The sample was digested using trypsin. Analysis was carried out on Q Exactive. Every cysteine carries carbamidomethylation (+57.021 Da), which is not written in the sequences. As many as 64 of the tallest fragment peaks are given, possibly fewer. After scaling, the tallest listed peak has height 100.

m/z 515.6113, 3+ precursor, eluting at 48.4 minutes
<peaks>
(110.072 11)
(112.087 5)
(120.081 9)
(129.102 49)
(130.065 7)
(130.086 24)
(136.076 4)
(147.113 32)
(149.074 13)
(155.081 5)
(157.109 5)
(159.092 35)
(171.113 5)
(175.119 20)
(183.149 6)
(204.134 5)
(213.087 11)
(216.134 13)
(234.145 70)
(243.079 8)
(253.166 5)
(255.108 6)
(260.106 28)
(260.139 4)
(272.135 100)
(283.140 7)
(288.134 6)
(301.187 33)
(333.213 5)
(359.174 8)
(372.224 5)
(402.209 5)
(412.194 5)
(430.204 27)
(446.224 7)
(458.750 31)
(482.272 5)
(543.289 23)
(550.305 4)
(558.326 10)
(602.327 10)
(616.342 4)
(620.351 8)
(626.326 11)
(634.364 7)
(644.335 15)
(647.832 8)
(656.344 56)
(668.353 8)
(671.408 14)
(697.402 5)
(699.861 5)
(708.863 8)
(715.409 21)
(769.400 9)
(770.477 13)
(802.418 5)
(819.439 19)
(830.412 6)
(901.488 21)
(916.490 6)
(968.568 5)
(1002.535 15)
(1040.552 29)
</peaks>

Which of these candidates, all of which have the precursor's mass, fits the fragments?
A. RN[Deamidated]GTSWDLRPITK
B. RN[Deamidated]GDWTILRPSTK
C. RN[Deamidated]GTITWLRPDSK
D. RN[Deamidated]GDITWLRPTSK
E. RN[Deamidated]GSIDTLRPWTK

RN[Deamidated]GTITWLRPDSK, choice C.

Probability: 0.99
Peak labels: 272.135 (b2), 234.145 (y2), 656.344 (b11++), 129.102 (y1-H2O), 159.092 (immonium W), 147.113 (y1), 430.204 (b4), 130.086 (y1-NH3), 543.289 (b5), 715.409 (y6), 901.488 (y7), 644.335 (b6), 1002.535 (y8), 216.134 (y2-H2O), 213.087 (int. PD), 626.326 (b6-H2O), 602.327 (y5), 647.832 (b11-NH3++), 446.224 (y4), 830.412 (b7), 255.108 (b2-NH3), 288.134 (int. TW), 697.402 (y6-H2O), 402.209 (a4), 699.861 (b12++), 802.418 (a7), 112.087 (immonium R-NH3), 412.194 (b4-H2O), 482.272 (int. LRPD), 550.305 (b9++), 616.342 (a6), 260.139 (int. TW-CO)